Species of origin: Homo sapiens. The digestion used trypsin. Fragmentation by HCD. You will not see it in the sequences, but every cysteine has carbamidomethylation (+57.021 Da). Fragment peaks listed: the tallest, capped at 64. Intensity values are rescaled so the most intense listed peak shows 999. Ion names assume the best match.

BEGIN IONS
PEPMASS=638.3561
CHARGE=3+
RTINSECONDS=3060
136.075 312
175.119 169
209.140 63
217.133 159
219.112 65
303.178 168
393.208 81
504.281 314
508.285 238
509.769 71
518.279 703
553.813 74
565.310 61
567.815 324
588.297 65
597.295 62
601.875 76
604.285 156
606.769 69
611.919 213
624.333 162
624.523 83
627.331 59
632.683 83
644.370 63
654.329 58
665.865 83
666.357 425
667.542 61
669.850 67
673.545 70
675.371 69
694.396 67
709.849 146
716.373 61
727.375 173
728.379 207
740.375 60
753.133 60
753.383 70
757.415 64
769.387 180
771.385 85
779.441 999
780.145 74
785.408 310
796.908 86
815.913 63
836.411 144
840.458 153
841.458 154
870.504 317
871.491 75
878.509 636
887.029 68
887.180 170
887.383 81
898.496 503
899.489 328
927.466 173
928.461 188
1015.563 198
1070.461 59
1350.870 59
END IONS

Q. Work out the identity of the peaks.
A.
175.119,y(1)
565.310,y(4)
666.357,y(5)
779.441,y(6)
878.509,y(7)
1015.563,y(8)
508.285,y(8) 2+
785.408,b(6)
393.208,b(6) 2+
898.496,b(7)
518.279,b(8) 2+
567.815,b(9) 2+
509.769,b(8)-NH3 2+
757.415,a(6)
632.683,parent-NH3 3+
136.075,Imm-Y

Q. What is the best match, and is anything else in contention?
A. RQLLNCLHVITLYNR [99%]